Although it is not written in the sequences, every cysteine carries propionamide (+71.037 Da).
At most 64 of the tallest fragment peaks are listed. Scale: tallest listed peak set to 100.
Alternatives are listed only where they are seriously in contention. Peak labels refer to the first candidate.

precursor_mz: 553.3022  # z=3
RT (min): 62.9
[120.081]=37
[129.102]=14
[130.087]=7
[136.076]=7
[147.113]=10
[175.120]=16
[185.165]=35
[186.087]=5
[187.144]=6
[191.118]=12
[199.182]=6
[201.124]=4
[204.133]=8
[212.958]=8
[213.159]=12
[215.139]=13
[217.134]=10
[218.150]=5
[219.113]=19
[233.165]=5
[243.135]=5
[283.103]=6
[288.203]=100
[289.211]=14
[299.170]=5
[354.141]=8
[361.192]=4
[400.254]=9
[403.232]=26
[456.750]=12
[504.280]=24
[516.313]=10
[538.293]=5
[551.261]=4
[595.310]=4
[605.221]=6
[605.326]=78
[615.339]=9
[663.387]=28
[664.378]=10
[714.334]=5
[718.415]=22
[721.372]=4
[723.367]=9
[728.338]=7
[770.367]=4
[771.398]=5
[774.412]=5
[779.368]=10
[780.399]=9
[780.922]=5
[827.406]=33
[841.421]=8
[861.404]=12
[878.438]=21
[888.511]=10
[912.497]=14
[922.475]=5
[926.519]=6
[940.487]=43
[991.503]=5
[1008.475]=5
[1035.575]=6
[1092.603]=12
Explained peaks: 175.120 (y1); 288.203 (y2); 403.232 (y3); 504.280 (y4); 605.326 (y5); 718.415 (y6); 888.511 (y8); 1035.575 (y9); 1092.603 (y10); 615.339 (y11++); 723.367 (y13++); 213.159 (b2); 827.406 (b8); 940.487 (b9); 538.293 (y10-NH3++); 771.398 (y14-NH3++); 922.475 (b9-H2O); 185.165 (a2); 912.497 (a9); 187.144 (IT-CO internal); 201.124 (LS internal); 215.139 (IT internal); 354.141 (SEH internal); 120.081 (imm(F))
Peptide matches: {"VLSEHGFGLITTDIR": "99%"}
Mods: none; Formula: C74H120N20O23; Monoisotopic mass: 1656.8835 Da; Precursor mass error: +0.8 ppm; Intensity explained: 61%; Bonds covered: 12 of 14; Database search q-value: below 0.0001; Species: Bos taurus; Measured neutral mass: 1656.885 Da; Order not shown by the fragments: V1-L2, S3-E4
Likely interfering peptide: LGEHNIDVLEGNEQFINAAK (4+, m/z 553.53): 147.113 (y1); 218.150 (y2); 516.313 (y5); 551.261 (b5); 663.387 (y6); 779.368 (b7); 878.438 (b8)

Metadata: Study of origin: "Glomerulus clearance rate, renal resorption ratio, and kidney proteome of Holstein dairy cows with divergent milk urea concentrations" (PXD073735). Derived from Bos taurus. The sample: strain: German Holstein; material: kidney cortex and medulla; medium: total mixed ration, 15% crude protein. The peptides come from proteins digested with trypsin. Data acquired on Q Exactive HF.